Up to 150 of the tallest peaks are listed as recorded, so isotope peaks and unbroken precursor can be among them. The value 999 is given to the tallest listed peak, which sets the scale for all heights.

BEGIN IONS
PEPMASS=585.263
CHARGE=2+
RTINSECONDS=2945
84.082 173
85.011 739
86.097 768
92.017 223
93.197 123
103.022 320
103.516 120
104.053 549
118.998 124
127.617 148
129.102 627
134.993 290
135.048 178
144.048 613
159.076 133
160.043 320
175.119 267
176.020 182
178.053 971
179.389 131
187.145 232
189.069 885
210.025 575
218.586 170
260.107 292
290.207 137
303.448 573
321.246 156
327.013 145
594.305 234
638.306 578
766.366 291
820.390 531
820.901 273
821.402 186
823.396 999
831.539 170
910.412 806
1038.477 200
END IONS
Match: MGASGGAGMFQR
Posterior probability: 99%
Could also be: nothing close
Share of listed intensity explained: 34% | Backbone bonds with an ion: 7 of 11 | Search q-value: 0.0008 | Species: Drosophila virilis | Order taken from the database: G6-A7, G8-Q11
What each peak is: 175.12 y1, 638.31 y5, 766.37 y7, 823.40 y8, 910.41 y9, 1038.48 y11, 189.07 b2, 260.11 b3, 104.05 imm(M)

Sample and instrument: Sample organism: Drosophila virilis. FLAG pull-down; on-bead trypsin digestion, reduction, alkylation, desalting; Ultimate 3000 nanoLC, 15 cm ReproSil C18-AQ column, 50-min acetonitrile gradient; Q Exactive HF, data-dependent top-10 acquisition, label-free. Recorded for this sample: treatment: FLAG pull-down of MSL2vir-FLAG; extract: anti-FLAG affinity purification, on-bead tryptic digest. Enzyme: trypsin. Precursors were fragmented using HCD; instrument: Q Exactive HF.